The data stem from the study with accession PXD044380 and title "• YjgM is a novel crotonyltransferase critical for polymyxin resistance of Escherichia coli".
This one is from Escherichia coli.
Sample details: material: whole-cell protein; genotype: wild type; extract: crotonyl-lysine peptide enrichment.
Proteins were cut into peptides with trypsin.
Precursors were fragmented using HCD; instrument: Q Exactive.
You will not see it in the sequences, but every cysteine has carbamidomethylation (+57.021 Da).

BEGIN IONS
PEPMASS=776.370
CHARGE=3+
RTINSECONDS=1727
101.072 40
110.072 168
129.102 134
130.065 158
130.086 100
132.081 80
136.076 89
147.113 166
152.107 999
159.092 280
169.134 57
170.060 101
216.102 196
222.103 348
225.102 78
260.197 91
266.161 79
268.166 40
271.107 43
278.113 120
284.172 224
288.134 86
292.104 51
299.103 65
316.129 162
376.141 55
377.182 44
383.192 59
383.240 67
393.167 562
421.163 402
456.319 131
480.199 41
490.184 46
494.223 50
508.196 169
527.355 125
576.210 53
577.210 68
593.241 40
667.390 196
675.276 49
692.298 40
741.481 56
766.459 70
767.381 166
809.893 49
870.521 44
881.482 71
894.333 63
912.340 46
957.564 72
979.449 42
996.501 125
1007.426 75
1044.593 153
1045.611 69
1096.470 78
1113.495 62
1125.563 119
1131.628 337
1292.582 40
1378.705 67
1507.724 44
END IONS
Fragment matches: 147.113 is y1 | 284.172 is y2 | 383.240 is y3 | 667.390 is y6 | 766.459 is y7 | 881.482 is y8 | 996.501 is y9 | 1125.563 is y10 | 1378.705 is y12 | 1507.724 is y13 | 316.129 is b2 | 593.241 is b4 | 692.298 is b5 | 129.102 is y1-H2O | 130.086 is y1-NH3 | 266.161 is y2-H2O | 809.893 is y14-NH3(2+) | 576.210 is b4-NH3 | 675.276 is b5-NH3 | 288.134 is a2 | 377.182 is internal YNV | 383.192 is internal EGK[Crotonyl] | 101.072 is immonium Q | 110.072 is immonium H | 136.076 is immonium Y | 159.092 is immonium W
Best hit: WEYNVQEGK[Crotonyl]EDDVGNIVHK
Match confidence: very high
Competing matches: none in contention
Mods: crotonylation on K9 | Chemical formula: C103H151N27O35 | Share of listed intensity explained: 33% | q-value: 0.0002 | Protein: tRNA hydroxylation protein P (trhP, P76403) | Measured neutral mass: 2326.088 Da | Residues the ladder does not order: W1-E2, Y3-N4, G8-K9, G14-I16